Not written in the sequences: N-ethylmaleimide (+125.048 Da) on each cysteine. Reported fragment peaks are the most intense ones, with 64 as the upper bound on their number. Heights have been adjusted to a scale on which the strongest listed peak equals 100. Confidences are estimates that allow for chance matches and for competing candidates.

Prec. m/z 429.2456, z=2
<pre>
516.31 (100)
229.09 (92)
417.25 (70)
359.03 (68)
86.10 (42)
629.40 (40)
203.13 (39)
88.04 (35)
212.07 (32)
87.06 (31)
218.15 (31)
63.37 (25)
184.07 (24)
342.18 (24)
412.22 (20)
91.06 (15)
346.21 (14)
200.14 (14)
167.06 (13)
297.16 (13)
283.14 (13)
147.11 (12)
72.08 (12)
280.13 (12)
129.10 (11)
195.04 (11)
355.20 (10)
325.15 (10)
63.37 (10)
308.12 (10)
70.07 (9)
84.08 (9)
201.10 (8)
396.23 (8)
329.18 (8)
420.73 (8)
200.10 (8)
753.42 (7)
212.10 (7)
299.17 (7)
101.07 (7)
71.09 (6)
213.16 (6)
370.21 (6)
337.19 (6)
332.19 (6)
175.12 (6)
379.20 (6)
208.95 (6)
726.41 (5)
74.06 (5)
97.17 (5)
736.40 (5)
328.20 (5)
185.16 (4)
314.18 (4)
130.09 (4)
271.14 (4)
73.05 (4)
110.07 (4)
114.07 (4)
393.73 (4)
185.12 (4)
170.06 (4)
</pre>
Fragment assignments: 147.11 [y1], 218.15 [y2], 346.21 [y3], 417.25 [y4], 516.31 [y5], 629.40 [y6], 229.09 [b2], 342.18 [b3], 129.10 [y1-H2O], 130.09 [y1-NH3], 200.14 [y2-H2O], 328.20 [y3-H2O], 329.18 [y3-NH3], 726.41 [y7-NH3], 212.07 [b2-NH3], 325.15 [b3-NH3], 87.06 [a1], 201.10 [a2], 314.18 [a3], 420.73 [precursor-NH3++], 185.16 [internal-IV-CO], 200.10 [internal-AQ], 213.16 [internal-IV], 271.14 [internal-AQA], 299.17 [internal-VAQ], 370.21 [internal-VAQA], 72.08 [imm(V)], 84.08 [imm(K-NH3)], 86.10 [imm(L/I)], 101.07 [imm(Q)]
Interpretation: NNIVAQAK (confidence 0.99)
Modified residues: none
Calculated mass: 856.4767 Da
Share of listed intensity explained: 60%
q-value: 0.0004
Source protein: Tripeptidyl-peptidase 2 (TppII, Q9V6K1)
Residues: 220-227
Taxon: Drosophila melanogaster

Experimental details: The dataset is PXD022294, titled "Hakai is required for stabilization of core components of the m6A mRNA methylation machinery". Sample organism: Drosophila melanogaster. Recorded for this sample: strain: S2R+; material: cells; genotype: control knockdown (lacZ dsRNA). The proteins underwent trypsin digestion. Instrument = Q Exactive Plus; fragmentation = HCD.